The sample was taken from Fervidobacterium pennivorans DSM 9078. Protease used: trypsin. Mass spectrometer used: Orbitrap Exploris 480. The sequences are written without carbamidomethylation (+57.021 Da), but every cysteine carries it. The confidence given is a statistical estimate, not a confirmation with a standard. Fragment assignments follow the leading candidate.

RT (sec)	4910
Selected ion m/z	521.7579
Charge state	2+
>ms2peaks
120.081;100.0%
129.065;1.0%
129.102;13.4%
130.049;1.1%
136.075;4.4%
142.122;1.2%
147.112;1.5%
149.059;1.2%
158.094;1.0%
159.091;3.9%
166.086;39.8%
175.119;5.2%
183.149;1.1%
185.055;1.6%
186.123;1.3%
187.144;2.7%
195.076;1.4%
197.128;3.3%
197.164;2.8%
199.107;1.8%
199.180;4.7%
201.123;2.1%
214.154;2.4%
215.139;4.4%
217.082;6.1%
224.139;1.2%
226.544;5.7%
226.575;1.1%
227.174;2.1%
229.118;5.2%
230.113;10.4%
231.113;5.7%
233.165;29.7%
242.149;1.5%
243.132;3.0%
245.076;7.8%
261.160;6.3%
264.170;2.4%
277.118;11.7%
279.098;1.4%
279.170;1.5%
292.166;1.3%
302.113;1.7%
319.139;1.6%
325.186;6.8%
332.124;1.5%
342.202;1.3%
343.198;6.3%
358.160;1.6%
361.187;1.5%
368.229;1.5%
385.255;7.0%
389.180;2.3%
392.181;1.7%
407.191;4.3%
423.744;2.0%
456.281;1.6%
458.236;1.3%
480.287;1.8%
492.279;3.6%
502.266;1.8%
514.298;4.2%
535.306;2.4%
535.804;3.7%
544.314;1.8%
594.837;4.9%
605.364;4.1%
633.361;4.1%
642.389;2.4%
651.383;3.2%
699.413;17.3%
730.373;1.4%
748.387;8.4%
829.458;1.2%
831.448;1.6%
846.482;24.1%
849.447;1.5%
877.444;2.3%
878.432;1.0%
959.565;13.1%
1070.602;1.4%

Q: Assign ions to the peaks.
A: 166.086 = y1 | 292.166 = b2 | 407.191 = b3 | 633.361 = b5 | 748.387 = b6 | 277.118 = y2-H2O | 389.180 = b3-H2O | 502.266 = b4-H2O | 730.373 = b6-H2O | 264.170 = a2 | 605.364 = a5 | 342.202 = internal-DLL | 358.160 = internal-LDE | 392.181 = internal-YDL | 120.081 = imm F | 136.075 = imm Y

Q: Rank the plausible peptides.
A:
#1 KYDLLDEF (0.95)

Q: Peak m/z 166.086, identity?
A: The m/z 166.086 peak is y1, meaning the last residue (F), charge 1+.

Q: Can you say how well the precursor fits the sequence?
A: Against the calculated m/z of 521.7582, the error is -0.6 ppm.

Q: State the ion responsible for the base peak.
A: The m/z 120.081 peak is imm F, meaning the immonium ion of phenylalanine.